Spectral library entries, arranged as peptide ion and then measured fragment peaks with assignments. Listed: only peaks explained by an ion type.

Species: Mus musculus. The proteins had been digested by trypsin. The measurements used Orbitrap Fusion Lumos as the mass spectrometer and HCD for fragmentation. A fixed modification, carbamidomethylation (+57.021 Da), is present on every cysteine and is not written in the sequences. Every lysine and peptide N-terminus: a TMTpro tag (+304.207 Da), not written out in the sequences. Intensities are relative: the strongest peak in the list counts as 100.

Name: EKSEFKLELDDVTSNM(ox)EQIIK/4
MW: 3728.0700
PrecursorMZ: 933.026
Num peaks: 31
262.09 4 int(NM(ox))
277.09 4 int(M(ox)E)
305.21 8 whole tag
405.14 5 int(M(ox)EQ)
451.32 87 y1
541.82 5 b4^2
564.40 100 y2
635.38 7 b8^3
677.49 43 y3
711.42 13 b10^3
749.76 43 b11^3
782.78 16 b12^3
788.52 10 y4-17
805.55 14 y4
816.47 10 b13^3
831.51 8 b6^2
845.48 4 b14^3
883.49 24 b15^3
888.05 7 b7^2
916.58 4 y5-18
952.57 15 b8^2
975.52 9 b17^3
1009.11 7 b9^2
1018.21 4 b18^3
1066.62 16 b10^2
1124.14 36 b11^2
1173.67 20 b12^2
1215.19 6 b13-18^2
1224.19 8 b13^2
1267.71 4 b14^2
1324.74 7 b15^2
Conf.: 0.99

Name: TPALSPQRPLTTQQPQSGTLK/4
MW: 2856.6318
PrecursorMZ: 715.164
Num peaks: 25
101.07 17 imm Q
198.12 11 int(PQ-28)
226.12 44 int(PQ)
305.22 20 whole tag
313.15 17 int(SPQ)
406.26 55 b1
451.32 100 y1
508.81 21 y7-18^2
517.81 26 y7^2
564.40 37 y2
574.35 35 b3
665.45 14 y3
683.41 37 b10^2
687.44 20 b4
722.48 29 y4
733.94 21 b11^2
734.44 23 b11^2 isotope
774.47 13 b5
784.46 25 b12^2
791.50 14 y5-18
809.51 67 y5
848.49 57 b13^2
912.52 78 b14^2
1034.61 19 y7
1273.69 38 y9-17
Conf.: 0.99